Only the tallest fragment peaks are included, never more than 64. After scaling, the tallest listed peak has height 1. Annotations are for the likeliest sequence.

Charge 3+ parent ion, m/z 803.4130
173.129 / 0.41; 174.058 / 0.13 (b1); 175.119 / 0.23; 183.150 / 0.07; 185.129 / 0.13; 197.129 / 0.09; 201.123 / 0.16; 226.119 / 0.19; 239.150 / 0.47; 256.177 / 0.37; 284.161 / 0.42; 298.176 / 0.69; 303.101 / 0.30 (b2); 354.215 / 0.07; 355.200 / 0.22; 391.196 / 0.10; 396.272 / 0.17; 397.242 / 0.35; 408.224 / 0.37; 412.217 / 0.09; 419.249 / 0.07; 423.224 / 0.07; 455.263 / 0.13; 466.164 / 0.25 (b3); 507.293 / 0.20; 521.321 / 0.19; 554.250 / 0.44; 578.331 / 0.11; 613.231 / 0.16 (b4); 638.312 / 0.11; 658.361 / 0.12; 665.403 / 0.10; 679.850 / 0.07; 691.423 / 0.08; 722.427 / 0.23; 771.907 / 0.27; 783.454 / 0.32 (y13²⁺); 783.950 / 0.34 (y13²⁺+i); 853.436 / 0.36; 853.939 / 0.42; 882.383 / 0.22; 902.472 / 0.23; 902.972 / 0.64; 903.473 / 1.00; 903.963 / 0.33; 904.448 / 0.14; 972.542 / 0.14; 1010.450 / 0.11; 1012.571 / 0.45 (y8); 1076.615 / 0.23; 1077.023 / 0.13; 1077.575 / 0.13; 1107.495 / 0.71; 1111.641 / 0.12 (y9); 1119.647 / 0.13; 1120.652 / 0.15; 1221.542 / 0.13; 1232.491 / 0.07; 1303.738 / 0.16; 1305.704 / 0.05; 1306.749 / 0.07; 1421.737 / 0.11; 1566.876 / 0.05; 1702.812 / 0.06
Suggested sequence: [+42.0106]-MEYFMVPTQKVPSLQHFRK
Probability correct: 0.90
Other candidates: none
Chemical formula: C111H170N28O28S2; Theoretical neutral mass: 2407.2181 Da; Error: -0.4 ppm; Bonds covered: 7 of 18; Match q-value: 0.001; Precursor neutral mass: 2407.217 Da; Order not shown by the fragments: M5-V6, P7-K10, P12-K19

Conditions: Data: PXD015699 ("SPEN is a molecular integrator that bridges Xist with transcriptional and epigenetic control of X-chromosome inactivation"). The specimen is from Mus musculus. For digestion, trypsin was used. The measurements used Q Exactive HF-X as the mass spectrometer and HCD for fragmentation.